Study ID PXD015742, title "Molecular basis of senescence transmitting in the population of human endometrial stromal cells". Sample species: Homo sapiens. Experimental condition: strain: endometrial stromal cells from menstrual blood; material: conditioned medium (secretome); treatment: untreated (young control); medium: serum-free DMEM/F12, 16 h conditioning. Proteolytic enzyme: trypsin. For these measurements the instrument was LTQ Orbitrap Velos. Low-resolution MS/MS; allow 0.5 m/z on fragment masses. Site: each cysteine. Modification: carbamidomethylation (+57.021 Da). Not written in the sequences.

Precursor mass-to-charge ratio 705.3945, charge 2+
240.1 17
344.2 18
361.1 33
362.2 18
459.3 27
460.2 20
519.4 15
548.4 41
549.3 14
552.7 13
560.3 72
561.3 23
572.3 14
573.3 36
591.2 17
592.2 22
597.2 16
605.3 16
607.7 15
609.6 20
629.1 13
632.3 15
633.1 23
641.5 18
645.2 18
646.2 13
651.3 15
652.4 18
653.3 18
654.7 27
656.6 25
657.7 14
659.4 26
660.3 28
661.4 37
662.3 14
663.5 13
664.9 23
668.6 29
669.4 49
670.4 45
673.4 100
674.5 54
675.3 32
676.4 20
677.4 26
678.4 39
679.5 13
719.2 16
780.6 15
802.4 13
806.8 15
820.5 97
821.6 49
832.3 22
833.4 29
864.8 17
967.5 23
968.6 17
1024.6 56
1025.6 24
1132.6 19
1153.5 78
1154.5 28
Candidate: QKEGFFLTAQLK, 0.99
Formula: C66H104N16O18
Calculated mass: 1408.7715 Da
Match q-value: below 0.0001
Protein match: Thrombospondin-2 (THBS2, P35442)
Observed mass: 1408.774 Da
Assigned peaks:
  673.4 y6
  820.5 y7
  1153.5 y10
  560.3 y5
  1024.6 y9
  674.5 y6 isotope
  821.6 y7 isotope
  573.3 b5-NH3
  833.4 b7-NH3
  1154.5 y10 isotope
  459.3 y4
  1025.6 y9 isotope
  561.3 y5 isotope
  967.5 y8
  832.3 b7-H2O
  1132.6 b10-H2O
  641.5 y11++
  968.6 y8 isotope
  240.1 b2-NH3
  572.3 b5-H2O